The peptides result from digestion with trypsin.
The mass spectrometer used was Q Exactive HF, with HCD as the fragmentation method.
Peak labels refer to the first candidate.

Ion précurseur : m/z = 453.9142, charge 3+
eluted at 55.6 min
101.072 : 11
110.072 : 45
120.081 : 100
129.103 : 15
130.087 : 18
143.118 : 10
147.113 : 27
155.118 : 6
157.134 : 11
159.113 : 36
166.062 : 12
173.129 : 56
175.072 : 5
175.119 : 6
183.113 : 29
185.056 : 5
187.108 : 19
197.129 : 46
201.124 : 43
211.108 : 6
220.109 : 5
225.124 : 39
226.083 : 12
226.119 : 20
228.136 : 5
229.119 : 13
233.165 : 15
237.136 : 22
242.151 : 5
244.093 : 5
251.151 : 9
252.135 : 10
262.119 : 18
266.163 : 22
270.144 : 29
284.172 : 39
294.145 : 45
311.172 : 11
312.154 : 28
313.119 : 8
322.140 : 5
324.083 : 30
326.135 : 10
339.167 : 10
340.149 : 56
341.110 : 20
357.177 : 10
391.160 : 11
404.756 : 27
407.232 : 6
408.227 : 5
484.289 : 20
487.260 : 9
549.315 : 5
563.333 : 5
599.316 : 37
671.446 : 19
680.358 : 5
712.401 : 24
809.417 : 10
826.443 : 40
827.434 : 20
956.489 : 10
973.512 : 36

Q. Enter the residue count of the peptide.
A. 12 residues long.

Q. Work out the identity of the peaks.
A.
y1 +K	147.11
y2 +H	284.17
y4 +SL	484.29
y5 +D	599.32
y6 +L	712.40
y7 +N	826.44
y8 +F	973.51
y8++	487.26
b2 +VS	187.11
y1-H2O	129.10
y1-NH3	130.09
y2-H2O	266.16
y7-NH3	809.42
y8-NH3	956.49
a2	159.11
immonium H	110.07
immonium F	120.08

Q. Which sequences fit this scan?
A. VSSLFNLDSLHK [99%]

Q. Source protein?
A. Isoform A of Disks large 1 tumor suppressor protein (dlg1, P31007-3), residues 21 to 32; the same sequence is also encoded elsewhere (other genes: 1).

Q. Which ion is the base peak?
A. The signal at m/z 120.081 corresponds to immonium F, namely the immonium ion of phenylalanine.